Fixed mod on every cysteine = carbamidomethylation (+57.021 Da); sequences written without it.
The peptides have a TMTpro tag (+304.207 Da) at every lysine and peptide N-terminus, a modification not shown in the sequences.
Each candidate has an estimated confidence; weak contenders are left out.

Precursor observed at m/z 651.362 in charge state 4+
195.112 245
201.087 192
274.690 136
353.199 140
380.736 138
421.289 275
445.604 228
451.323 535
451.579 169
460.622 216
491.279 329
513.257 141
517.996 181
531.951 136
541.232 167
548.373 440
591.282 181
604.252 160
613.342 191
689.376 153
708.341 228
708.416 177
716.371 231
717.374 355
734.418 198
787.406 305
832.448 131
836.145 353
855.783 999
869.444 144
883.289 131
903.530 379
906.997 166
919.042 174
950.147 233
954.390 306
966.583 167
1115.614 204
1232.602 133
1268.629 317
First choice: EGPEPPEEVPPPTTPPVPK
Reliability: very likely
Lower-ranked matches: nothing close
Modifications: only the fixed ones | Elemental formula: C107[13C]14H190N22[15N]4O36 | Matched intensity: 23% | Bonds covered: 5 of 18 | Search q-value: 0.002 | Protein's organism: Homo sapiens | Neutral mass: 2601.419 Da
Labelled peaks: y1+ (451.32); y2+ (548.37); b4+ (717.37); b2+ (491.28); b9+ (1268.63); a4+ (689.38); y2++ (274.69)

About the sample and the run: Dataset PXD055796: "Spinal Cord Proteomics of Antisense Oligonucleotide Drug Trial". Sample species: Homo sapiens. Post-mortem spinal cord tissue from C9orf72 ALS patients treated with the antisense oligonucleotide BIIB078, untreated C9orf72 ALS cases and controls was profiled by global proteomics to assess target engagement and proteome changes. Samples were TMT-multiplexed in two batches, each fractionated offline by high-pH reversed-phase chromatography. Conditions of this sample: run type: fraction series; material: spinal cord tissue; extract: high-pH reversed-phase peptide fraction; fraction: 55. For digestion, trypsin was used. Mass spectrometer: Orbitrap Astral. Fragmentation method: HCD.